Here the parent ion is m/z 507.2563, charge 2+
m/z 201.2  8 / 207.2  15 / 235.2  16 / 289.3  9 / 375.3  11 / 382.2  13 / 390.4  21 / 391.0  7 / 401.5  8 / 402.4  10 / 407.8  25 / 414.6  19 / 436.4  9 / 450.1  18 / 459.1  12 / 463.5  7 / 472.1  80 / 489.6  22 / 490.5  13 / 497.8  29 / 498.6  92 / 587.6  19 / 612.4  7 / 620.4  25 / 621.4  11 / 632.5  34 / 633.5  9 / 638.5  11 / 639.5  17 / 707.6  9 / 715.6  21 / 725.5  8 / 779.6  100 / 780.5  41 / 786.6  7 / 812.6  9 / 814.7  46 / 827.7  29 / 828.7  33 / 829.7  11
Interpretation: AYFETLNR (almost certain)
Mods: none
Theoretical neutral mass: 1012.4978 Da
Precursor error: +0.2 ppm
Backbone bonds with an ion: 5 of 7
Order taken from the database: E4-T5, N7-R8
Labelled peaks: y2 +NR (289.3), y3 +L (402.4), y5 +ET (632.5), y6 +F (779.6), y6(2+) (390.4), y7(2+) +Y (472.1), b2 +AY (235.2), b3 +F (382.2), b5 +ET (612.4), b6 +L (725.5), a2 (207.2), precursor-H2O(2+) (498.6), y5+i (633.5), y6+i (780.5)

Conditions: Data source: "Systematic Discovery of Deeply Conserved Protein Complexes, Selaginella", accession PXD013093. The origin of the sample is Selaginella moellendorffii. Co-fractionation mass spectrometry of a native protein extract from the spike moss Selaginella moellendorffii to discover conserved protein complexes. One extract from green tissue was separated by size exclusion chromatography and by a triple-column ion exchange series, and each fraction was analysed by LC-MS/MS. The sample: run type: fraction series; material: green tissue; extract: native protein extract, size exclusion chromatography; fraction: SEC fraction 23. The sample was digested using trypsin. Spectra from Orbitrap Fusion Lumos. Fragment tolerance: 0.5 m/z.